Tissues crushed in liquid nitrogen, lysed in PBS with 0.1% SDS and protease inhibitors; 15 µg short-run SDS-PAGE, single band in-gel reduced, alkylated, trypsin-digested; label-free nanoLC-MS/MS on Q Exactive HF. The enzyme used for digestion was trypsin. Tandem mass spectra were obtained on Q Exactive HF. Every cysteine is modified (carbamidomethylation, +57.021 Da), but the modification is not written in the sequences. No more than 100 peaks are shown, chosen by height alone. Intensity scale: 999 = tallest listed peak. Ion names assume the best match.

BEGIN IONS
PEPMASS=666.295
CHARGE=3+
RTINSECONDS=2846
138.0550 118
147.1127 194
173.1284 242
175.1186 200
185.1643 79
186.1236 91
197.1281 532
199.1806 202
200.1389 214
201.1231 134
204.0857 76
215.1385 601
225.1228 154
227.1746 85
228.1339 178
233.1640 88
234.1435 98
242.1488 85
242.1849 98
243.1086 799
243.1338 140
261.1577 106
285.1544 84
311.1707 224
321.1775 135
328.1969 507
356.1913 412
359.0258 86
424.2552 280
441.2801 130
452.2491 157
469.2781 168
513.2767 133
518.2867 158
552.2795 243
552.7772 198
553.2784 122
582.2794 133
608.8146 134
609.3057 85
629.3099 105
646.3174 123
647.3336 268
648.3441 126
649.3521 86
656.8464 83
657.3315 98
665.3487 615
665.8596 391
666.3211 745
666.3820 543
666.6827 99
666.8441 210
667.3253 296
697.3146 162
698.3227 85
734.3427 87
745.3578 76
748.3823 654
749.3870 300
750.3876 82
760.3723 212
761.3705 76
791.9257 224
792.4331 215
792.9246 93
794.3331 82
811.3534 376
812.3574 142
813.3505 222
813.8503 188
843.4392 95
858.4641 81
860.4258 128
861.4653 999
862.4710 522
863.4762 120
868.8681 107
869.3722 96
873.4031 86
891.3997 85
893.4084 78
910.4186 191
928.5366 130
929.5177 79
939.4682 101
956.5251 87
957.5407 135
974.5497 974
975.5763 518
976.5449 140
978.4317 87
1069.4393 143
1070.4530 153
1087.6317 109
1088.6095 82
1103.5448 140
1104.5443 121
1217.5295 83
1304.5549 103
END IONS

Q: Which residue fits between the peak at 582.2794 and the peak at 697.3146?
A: The residue matching the gap of 115.0352 is aspartate (D), residue mass 115.0269.

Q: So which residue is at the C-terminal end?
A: K = lysine.

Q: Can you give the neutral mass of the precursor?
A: The value is 1995.863 Da, the product of (m/z − 1.00728) and 3.

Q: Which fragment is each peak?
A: 147.1127 y1 | 234.1435 y2 | 321.1775 y3 | 582.2794 y5 | 697.3146 y6 | 811.3534 y7 | 910.4186 y8 | 1070.4530 y9 | 1217.5295 y10 | 1304.5549 y11 | 813.3505 y14++ | 243.1338 b2 | 794.3331 y7-NH3 | 893.4084 y8-NH3 | 868.8681 y15-H2O++ | 225.1228 b2-H2O | 1069.4393 b9-H2O | 215.1385 a2 | 698.3227 y6 isotope | 812.3574 y7 isotope | 813.8503 y14++ isotope | 869.3722 y15-H2O++ isotope

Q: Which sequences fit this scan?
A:
1) EIEPSHSFCVNDNFSSK - secure, 99%

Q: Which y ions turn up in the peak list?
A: y1, y2, y3, y5, y6, y7, y8, y9, y10, y11 and y14.